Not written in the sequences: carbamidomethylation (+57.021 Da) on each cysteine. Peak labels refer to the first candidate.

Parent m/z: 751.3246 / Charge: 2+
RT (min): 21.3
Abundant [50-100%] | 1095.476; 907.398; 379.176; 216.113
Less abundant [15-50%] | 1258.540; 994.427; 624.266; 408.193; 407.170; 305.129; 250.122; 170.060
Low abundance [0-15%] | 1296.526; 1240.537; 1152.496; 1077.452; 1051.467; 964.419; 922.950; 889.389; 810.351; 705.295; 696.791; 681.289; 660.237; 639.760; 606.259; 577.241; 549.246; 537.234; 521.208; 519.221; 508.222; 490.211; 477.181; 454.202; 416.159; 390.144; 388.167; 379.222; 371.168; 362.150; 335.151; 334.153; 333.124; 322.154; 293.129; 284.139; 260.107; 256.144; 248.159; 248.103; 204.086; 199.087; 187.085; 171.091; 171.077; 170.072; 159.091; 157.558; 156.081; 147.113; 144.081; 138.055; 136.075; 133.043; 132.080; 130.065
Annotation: none made
Peptide: none found
Measured neutral mass: 1500.635 Da

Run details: Source species: Mus musculus. Sample details: strain: HEK293T (expression host); material: purified recombinant ADAMTSL2-Myc-6xHis protein. The peptides result from digestion with trypsin. Fragment spectra were generated by HCD and measured on Q Exactive.